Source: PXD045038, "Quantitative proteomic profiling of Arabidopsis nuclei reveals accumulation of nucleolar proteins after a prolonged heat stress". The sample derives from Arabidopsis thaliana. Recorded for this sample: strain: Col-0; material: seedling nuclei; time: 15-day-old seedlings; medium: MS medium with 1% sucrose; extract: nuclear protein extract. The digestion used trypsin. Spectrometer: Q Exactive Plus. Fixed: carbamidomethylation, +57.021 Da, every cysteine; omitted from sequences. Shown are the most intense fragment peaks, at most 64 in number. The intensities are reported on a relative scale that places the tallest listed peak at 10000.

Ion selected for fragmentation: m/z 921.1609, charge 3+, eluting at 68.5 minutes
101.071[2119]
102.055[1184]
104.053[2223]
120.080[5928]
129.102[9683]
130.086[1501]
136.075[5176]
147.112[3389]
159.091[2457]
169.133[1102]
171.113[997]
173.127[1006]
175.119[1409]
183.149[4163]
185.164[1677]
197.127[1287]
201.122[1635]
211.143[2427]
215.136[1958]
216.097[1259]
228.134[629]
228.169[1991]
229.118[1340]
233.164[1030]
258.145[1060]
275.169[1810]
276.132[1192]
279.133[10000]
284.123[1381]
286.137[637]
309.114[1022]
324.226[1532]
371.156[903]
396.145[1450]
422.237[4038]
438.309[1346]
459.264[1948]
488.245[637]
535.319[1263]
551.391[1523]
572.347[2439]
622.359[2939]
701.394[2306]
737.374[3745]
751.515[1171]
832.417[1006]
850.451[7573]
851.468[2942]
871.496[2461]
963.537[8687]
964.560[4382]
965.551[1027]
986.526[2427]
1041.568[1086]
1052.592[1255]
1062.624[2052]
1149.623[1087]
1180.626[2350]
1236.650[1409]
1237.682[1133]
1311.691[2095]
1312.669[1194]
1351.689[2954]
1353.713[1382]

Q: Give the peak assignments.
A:
147.112 → y1
275.169 → y2
422.237 → y3
535.319 → y4
622.359 → y5
737.374 → y6
850.451 → y7
963.537 → y8
1062.624 → y9
1149.623 → y10
1236.650 → y11
1351.689 → y12
228.169 → b2
438.309 → b4
551.391 → b5
751.515 → b7
1052.592 → b10
1180.626 → b11
1311.691 → b12
129.102 → y1-H2O
130.086 → y1-NH3
258.145 → y2-NH3
211.143 → b2-NH3
169.133 → int. VP-CO
173.127 → int. TV-CO
197.127 → int. VP
201.122 → int. TV
215.136 → int. LT
229.118 → int. ID
276.132 → int. FQ
324.226 → int. PIL
101.071 → imm. Q
102.055 → imm. E
104.053 → imm. M
120.080 → imm. F

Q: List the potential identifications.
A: KVPILTVDGEQMVDSSVIIDSLFQK [very high]

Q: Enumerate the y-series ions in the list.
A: y1, y2, y3, y4, y5, y6, y7, y8, y9, y10, y11 and y12.

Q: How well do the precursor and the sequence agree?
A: From the calculated m/z, 921.1613, an error of -0.4 ppm follows.